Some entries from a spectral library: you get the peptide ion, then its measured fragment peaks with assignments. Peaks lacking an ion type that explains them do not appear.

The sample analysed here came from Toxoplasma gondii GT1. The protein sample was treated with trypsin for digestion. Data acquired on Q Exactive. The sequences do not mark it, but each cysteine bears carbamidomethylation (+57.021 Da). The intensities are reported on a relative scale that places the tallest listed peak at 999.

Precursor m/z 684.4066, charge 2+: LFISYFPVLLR
(120.081;823) immonium F
(136.075;136) immonium Y
(173.128;95) internal IS-CO
(175.118;148) y1+
(201.123;92) internal IS
(233.164;622) a2+
(261.159;574) b2+
(597.410;406) y5+
(744.478;380) y6+
(907.547;295) y7+
(994.568;999) y8+
(1107.649;472) y9+
Posterior probability: 99%

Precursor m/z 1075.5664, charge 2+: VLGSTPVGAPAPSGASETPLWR
(169.133;41) internal PV-CO
(175.119;37) y1+
(185.164;43) a2+
(197.128;37) internal PV
(213.160;43) b2+
(254.149;68) internal PVG
(270.180;38) b3+
(325.186;109) internal PVGA
(339.200;22) b4-H2O+
(422.239;46) internal PVGAP
(440.248;49) b5-H2O+
(493.276;49) internal PVGAPA
(571.334;113) y4+
(600.803;57) y11++
(672.382;71) y5+
(684.846;56) y13++
(764.430;61) b9-H2O+
(782.434;28) b9+
(846.936;126) y17++
(888.452;59) y7+
(1016.513;42) y9+
(1103.555;25) y10+
(1200.598;325) y11+
(1271.639;45) y12+
(1368.687;999) y13+
(1439.724;89) y14+
(1496.745;278) y15+
(1595.801;32) y16+
(1692.867;291) y17+
Posterior probability: 99%

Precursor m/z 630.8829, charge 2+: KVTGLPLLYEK
(101.108;90) a1+
(129.102;999) y1-H2O+
(130.086;90) y1-NH3+
(136.076;216) immonium Y
(147.113;217) y1+
(211.144;138) b2-NH3+
(228.171;127) b2+
(258.143;142) y2-H2O+
(276.155;80) y2+
(324.227;74) internal LPL
(439.217;149) y3+
(499.323;90) b5+
(552.306;97) y4+
(762.441;438) y6+
(932.541;102) y8+
(1033.594;547) y9+
(1132.666;124) y10+
Posterior probability: 99%

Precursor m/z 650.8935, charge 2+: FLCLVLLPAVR
(120.081;577) immonium F
(133.043;313) immonium C(cam)
(175.119;203) y1+
(213.160;102) internal LV
(233.164;426) a2+
(246.127;268) internal LC-CO
(261.159;210) b2+
(274.122;224) internal LC
(373.190;205) internal CLV
(387.204;109) internal LCL
(421.190;396) b3+
(425.248;110) y4-NH3+
(442.277;514) y4+
(534.269;114) b4+
(555.360;490) y5+
(668.444;999) y6+
(767.514;885) y7+
(880.597;507) y8+
(1040.626;398) y9+
Posterior probability: 99%